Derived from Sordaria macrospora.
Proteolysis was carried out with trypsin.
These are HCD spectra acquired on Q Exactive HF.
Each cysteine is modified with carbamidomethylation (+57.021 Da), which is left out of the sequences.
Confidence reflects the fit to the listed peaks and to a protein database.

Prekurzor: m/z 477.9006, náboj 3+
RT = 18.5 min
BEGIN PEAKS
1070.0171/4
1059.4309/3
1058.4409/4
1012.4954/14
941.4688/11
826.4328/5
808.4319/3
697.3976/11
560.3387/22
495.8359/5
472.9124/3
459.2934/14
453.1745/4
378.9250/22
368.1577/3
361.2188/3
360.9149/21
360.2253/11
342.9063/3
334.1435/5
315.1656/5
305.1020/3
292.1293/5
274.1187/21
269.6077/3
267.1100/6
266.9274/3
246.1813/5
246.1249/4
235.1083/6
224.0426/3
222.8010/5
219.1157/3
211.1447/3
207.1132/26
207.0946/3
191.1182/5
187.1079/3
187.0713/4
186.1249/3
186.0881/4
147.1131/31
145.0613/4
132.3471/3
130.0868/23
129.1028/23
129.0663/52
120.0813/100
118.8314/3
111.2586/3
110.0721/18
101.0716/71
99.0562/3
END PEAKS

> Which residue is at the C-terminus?
Lysine [K].

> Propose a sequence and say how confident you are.
GAGSFADEHTVNVK (99%)

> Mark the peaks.
a2+ = 101.0716, Imm-H = 110.0721, Imm-F = 120.0813, b2+ = 129.0663, y1-H2O+ = 129.1028, y1-NH3+ = 130.0868, internal-GS = 145.0613, y1+ = 147.1131, b3+ = 186.0881, internal-AD = 187.0713, internal-SF-CO = 207.1132, internal-SF = 235.1083, y2+ = 246.1813, internal-EH = 267.1100, internal-GSF-H2O = 274.1187, internal-GSF = 292.1293, internal-TVN = 315.1656, y3+ = 360.2253, internal-EHT = 368.1577, internal-ADEH = 453.1745, y4+ = 459.2934, y5+ = 560.3387, y6+ = 697.3976, y7-H2O+ = 808.4319, y7+ = 826.4328, y8+ = 941.4688, y9+ = 1012.4954

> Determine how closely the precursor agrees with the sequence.
Calculated m/z 477.9003 implies an error of +0.7 ppm.